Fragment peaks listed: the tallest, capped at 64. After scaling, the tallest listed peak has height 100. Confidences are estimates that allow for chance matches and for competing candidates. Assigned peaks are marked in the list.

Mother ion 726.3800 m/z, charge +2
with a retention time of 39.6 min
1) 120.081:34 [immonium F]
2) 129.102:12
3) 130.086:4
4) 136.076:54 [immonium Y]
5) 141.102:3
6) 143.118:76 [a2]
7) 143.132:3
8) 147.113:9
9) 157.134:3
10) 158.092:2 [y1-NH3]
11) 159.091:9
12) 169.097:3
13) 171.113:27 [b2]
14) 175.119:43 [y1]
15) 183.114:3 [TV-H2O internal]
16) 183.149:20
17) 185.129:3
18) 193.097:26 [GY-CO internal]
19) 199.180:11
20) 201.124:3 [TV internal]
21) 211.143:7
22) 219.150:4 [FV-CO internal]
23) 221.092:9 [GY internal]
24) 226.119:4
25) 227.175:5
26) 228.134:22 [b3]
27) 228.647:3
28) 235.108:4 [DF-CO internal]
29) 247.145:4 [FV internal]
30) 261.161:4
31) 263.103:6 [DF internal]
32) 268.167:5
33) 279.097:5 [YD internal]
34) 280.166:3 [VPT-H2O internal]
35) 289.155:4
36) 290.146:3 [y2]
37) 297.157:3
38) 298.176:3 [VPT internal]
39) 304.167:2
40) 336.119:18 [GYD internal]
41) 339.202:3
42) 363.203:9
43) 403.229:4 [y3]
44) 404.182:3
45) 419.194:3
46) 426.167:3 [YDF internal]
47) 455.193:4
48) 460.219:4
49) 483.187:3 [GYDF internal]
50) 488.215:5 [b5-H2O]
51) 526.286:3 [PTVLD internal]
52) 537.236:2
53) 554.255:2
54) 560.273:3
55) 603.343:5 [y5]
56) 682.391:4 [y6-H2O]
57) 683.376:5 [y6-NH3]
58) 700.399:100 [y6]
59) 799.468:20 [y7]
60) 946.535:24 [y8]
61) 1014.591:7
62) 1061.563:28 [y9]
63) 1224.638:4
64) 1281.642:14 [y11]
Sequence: GIGYDFVPTVLDR
Estimated probability: 99%
Modified residues: none
Formula: C67H102N16O20
Calculated mass: 1450.7456 Da
Cleavages seen: 10 of 12
Source protein: Cystathionine beta-synthase (CBS, A0A8V0Y6C9)
Species: Gallus gallus
Measured neutral mass: 1450.745 Da
Order not fixed by the main ion series: G1-I2, T9-V10

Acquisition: Peptides were produced with trypsin as the protease. The mass spectrometer used was Q Exactive HF, with HCD as the fragmentation method.